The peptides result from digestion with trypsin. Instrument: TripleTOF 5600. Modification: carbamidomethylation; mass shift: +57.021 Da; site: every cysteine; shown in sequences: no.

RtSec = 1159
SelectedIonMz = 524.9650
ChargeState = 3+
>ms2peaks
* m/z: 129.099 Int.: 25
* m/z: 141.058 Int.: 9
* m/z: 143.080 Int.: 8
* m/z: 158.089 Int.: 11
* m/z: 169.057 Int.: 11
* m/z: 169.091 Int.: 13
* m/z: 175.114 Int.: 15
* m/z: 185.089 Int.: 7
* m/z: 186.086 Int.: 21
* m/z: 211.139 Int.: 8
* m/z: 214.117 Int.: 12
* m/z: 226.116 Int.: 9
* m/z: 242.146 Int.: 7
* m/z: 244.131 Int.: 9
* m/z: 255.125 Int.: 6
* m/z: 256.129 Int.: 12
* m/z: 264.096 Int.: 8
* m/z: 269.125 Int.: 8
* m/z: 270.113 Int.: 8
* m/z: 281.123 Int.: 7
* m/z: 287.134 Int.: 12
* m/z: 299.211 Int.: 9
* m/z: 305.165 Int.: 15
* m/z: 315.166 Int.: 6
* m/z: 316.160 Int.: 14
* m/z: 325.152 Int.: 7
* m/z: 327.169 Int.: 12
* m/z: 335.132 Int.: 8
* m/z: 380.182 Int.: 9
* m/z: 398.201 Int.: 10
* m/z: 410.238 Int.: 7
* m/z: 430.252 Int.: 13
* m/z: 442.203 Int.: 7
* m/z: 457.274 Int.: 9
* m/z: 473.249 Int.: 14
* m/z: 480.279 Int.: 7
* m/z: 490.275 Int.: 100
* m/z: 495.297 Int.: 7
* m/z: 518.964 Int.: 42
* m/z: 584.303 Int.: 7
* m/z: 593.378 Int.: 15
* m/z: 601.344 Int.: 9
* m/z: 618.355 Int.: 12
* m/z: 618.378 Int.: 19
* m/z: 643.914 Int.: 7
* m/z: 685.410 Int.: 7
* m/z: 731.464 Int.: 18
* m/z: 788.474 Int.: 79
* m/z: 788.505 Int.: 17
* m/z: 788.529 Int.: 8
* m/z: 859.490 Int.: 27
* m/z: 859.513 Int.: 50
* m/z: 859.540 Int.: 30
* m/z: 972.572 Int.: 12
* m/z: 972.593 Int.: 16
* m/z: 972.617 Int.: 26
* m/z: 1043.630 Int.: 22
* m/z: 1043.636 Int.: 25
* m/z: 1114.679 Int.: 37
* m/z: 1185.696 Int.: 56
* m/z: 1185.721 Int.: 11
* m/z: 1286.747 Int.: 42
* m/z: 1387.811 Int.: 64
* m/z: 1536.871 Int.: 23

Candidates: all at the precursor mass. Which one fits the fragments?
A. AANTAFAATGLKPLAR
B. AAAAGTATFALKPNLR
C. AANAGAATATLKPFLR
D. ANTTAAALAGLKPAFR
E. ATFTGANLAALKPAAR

D, sequence ANTTAAALAGLKPAFR. Matching the b and y ions to the spectrum gives 1 for A, 2 for B, 1 for C, 13 for D and 0 for E.

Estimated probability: 99%
Assigned peaks: 490.275 y4; 788.474 y7; 1387.811 y14; 859.513 y8; 518.964 precursor-H2O(3+); 1286.747 y13; 1114.679 y11; 1043.636 y10; 186.086 b2; 618.378 y5; 731.464 y6; 972.593 y9; 305.165 y2-NH3; 473.249 y4-NH3; 214.117 int(AAA); 287.134 b3; 1185.721 y12; 226.116 int(TAA-H2O); 244.131 int(TAA); 601.344 y5-NH3; 143.080 int(AA); 269.125 b3-H2O; 270.113 b3-NH3; 685.410 y14-H2O(2+); 315.166 int(TAAA)